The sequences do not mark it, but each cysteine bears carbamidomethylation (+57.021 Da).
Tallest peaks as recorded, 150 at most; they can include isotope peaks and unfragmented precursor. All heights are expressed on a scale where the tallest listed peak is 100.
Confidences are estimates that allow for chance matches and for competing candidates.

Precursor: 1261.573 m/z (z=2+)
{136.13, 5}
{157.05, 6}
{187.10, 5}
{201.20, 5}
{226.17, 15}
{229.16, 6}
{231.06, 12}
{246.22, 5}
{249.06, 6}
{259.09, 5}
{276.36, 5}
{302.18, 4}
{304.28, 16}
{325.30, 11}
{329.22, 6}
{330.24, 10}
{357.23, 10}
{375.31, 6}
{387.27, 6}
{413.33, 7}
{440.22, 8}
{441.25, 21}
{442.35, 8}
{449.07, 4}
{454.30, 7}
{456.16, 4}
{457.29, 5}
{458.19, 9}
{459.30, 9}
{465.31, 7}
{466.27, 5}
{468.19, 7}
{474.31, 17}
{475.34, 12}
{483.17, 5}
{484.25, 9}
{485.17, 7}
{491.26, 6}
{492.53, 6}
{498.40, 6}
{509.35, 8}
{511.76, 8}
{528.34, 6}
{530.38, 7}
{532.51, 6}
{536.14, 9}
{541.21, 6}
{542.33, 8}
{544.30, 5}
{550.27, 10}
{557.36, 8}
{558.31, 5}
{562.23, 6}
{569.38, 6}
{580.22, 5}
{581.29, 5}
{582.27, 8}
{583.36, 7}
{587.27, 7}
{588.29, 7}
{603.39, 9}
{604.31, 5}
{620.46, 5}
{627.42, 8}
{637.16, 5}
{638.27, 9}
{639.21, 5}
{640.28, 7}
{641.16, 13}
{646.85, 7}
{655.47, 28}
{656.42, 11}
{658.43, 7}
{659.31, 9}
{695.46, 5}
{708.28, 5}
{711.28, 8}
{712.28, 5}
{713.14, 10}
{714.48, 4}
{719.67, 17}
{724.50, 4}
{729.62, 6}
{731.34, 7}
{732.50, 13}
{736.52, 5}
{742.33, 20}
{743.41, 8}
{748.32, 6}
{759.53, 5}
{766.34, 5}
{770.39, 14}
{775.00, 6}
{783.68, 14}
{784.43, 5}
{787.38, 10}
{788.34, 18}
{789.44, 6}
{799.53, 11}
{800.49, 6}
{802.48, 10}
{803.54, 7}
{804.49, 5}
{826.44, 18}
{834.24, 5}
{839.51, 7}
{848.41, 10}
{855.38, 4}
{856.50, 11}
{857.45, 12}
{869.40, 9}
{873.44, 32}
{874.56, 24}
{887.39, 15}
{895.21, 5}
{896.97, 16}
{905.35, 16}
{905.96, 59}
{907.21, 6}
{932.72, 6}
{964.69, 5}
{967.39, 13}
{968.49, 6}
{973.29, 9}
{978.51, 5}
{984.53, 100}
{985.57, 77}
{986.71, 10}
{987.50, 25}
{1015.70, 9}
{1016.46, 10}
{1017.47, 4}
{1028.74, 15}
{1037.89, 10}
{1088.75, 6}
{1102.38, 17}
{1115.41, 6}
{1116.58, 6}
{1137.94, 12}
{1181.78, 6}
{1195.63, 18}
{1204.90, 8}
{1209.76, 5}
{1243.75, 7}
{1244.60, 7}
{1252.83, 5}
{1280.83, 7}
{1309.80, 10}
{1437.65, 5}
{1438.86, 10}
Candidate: RFHTLSGGKPQVEGAEDYTEADD, secure
Theoretical neutral mass: 2521.1357 Da | Explained intensity: 31% | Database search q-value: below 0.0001 | Order not fixed by the main ion series: R1-F2, P10-Q11, V12-E13, G14-A15, E16-D17, E20-A21
What each peak is: immonium Y (136.13), y(2)-H2O (231.06), y(2) (249.06), a(2) (276.36), y(3)-H2O (302.18), b(2) (304.28), a(3) (413.33), b(3) (441.25), b(3) M+1 (442.35), y(4) (449.07), b(4) (542.33), y(5) (550.27), a(5) (627.42), b(5)-NH3 (638.27), b(5)-NH3 M+1 (639.21), b(5) (655.47), b(5) M+1 (656.42), y(6) (713.14), a(6) (714.48), b(13)++ (719.67), b(6)-H2O (724.50), b(6) (742.33), b(6) M+1 (743.41), b(15)++ (783.68), b(7) (799.53), b(7) M+1 (800.49), b(8)-NH3 (839.51), b(8) (856.50), b(9) (984.53), b(9) M+1 (985.57), b(11) (1209.76)

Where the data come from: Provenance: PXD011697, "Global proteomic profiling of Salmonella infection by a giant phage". Taxonomy: Salmonella phage SPN3US. Recorded for this sample: material: cells; medium: M9CA medium with glucose. Proteins were proteolysed with trypsin. Run on Orbitrap Fusion Lumos. Fragments were measured at unit resolution, so match them within 0.5 m/z.